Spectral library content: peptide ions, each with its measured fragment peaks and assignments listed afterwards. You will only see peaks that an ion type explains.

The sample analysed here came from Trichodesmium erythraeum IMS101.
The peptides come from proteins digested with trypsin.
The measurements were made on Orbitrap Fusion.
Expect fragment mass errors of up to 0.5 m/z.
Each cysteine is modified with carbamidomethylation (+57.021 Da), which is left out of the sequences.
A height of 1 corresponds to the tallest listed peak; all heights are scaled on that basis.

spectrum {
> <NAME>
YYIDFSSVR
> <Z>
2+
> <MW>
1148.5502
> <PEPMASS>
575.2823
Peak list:
m_z: 157.10 | i: 0.202 | id: y1-H2O
m_z: 175.15 | i: 0.290 | id: y1
m_z: 299.14 | i: 0.630 | id: a2
m_z: 327.11 | i: 0.242 | id: b2
m_z: 448.26 | i: 0.144 | id: y4
m_z: 595.26 | i: 0.691 | id: y5
m_z: 596.24 | i: 0.182 | id: y5 iso1
m_z: 710.28 | i: 0.638 | id: y6
m_z: 711.35 | i: 0.223 | id: y6 iso1
m_z: 823.38 | i: 1.000 | id: y7
m_z: 824.35 | i: 0.425 | id: y7 iso1
m_z: 986.43 | i: 0.183 | id: y8
m_z: 987.45 | i: 0.083 | id: y8 iso1
}
Certainty: 99%

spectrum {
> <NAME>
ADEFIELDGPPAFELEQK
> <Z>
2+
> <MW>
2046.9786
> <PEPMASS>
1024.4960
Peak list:
m_z: 159.06 | i: 0.300 | id: a2
m_z: 187.00 | i: 0.266 | id: b2
m_z: 258.13 | i: 0.205 | id: y2-NH3
m_z: 275.14 | i: 0.179 | id: y2
m_z: 316.06 | i: 0.849 | id: b3
m_z: 435.13 | i: 0.329 | id: a4
m_z: 463.13 | i: 0.378 | id: b4
m_z: 517.28 | i: 0.471 | id: y4
m_z: 548.23 | i: 0.286 | id: a5
m_z: 646.25 | i: 0.279 | id: y5
m_z: 687.27 | i: 0.230 | id: b6-H2O
m_z: 793.34 | i: 0.209 | id: y6
m_z: 961.47 | i: 0.267 | id: y8
m_z: 1058.56 | i: 1.000 | id: y9
m_z: 1059.43 | i: 0.442 | id: y9 iso1
m_z: 1115.50 | i: 0.844 | id: y10
m_z: 1116.52 | i: 0.464 | id: y10 iso1
m_z: 1230.60 | i: 0.546 | id: y11
m_z: 1231.54 | i: 0.361 | id: y11 iso1
m_z: 1343.59 | i: 0.316 | id: y12
}
Certainty: 99%